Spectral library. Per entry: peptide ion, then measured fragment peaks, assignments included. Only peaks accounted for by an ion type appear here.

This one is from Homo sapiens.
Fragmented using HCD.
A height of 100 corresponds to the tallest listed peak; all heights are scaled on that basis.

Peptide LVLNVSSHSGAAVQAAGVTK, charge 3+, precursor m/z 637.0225
110.071(3) <Imm-H>|129.103(7) <y1-H2O>|185.165(91) <a2>|213.159(55) <b2>|228.134(10) <int. LN>|248.159(8) <y2>|404.246(6) <y4>|475.285(16) <y5>|546.321(23) <y6>|598.819(11) <y13++>
642.340(7) <y14++>|657.354(7) <y7-NH3>|674.380(21) <y7>|685.852(23) <y15++>|735.391(11) <y16++>|792.410(29) <y17++>|839.944(7) <y18-H2O++>|840.444(8) <y18-NH3++>|844.483(8) <y9>|848.951(100) <y18++>
850.469(7) <b8>|972.541(9) <y11>|1059.568(11) <y12>|1136.602(7) <b12>
Reliability: 99%

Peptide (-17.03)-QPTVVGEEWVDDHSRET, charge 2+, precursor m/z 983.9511
101.072(3) <Imm-Q>|110.072(3) <Imm-H>|173.129(39) <int. TV-CO>|181.098(3) <a2>|201.125(10) <int. TV>|209.093(5) <b2>|282.146(8) <a3>|286.140(4) <int. VGE>|292.130(4) <b3-H2O>|310.141(25) <b3>
316.115(3) <int. GEE>|381.215(77) <a4>|391.200(27) <b4-H2O>|405.211(8) <y3>|409.210(100) <b4>|415.184(7) <int. VGEE>|480.284(15) <a5>|492.244(20) <y4>|508.280(50) <b5>|565.301(15) <b6>
629.304(38) <y5>|694.346(7) <b7>|730.312(18) <y12++>|744.332(23) <y6>|779.847(17) <y13++>|823.388(7) <b8>|829.381(5) <y14++>|859.360(37) <y7>|924.416(7) <b16++>|958.427(23) <y8>
974.941(12) <p-H2O++>|975.444(16) <p-NH3++>|1009.465(4) <b9>|1144.509(33) <y9>|1255.537(5) <y10-H2O>|1273.552(21) <y10>|1402.597(10) <y11>|1441.606(8) <y12-H2O>|1459.617(80) <y12>|1558.688(24) <y13>
Reliability: 99%

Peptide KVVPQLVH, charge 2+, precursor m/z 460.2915
110.072(23) <Imm-H>|156.077(72) <y1>|200.175(4) <a2>|210.161(9) <b2-H2O>|211.145(15) <b2-NH3>|226.119(25) <int. PQ>|228.171(10) <b2>|237.135(2) <y2-H2O>|240.135(4) <y4-NH3++>|255.146(25) <y2>
297.175(4) <y5++>|299.245(11) <a3>|309.230(18) <b3-H2O>|310.214(5) <b3-NH3>|327.240(24) <b3>|339.203(51) <int. PQL>|368.231(12) <y3>|438.272(65) <int. VPQL>|451.779(9) <p-NH3++>|478.276(2) <y4-H2O>
479.266(4) <y4-NH3>|496.290(4) <y4>|552.353(5) <b5>|593.342(100) <y5>|665.434(12) <b6>|692.411(47) <y6>|764.503(12) <b7>|791.483(13) <y7>
Reliability: 99%

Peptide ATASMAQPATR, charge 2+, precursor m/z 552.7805
145.098(18) <a2>|155.082(39) <b2-H2O>|173.093(30) <b2>|175.120(16) <y1>|226.120(18) <b3-H2O>|290.119(8) <int. ASM>|313.152(12) <b4-H2O>|427.235(11) <y4-NH3>|444.258(93) <y4>|572.321(36) <y5>
643.358(100) <y6>|774.393(56) <y7>|861.425(62) <y8>|932.472(54) <y9>
Reliability: 99%

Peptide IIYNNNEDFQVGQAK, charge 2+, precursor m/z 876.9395
129.103(5) <y1-H2O>|130.087(4) <y1-NH3>|136.077(53) <Imm-Y>|147.114(11) <y1>|199.182(89) <a2>|218.151(33) <y2>|227.177(69) <b2>|278.115(20) <int. YN>|403.234(100) <y4>|502.305(49) <y5>
613.335(9) <y6-NH3>|618.329(6) <b5>|630.362(30) <y6>|673.806(7) <y12-NH3++>|755.348(9) <y13-NH3++>|763.849(9) <y13++>|777.432(31) <y7>|892.460(43) <y8>|1021.503(25) <y9>|1249.597(42) <y11>
1346.607(8) <y12-NH3>|1363.627(49) <y12>|1526.690(34) <y13>
Reliability: 99%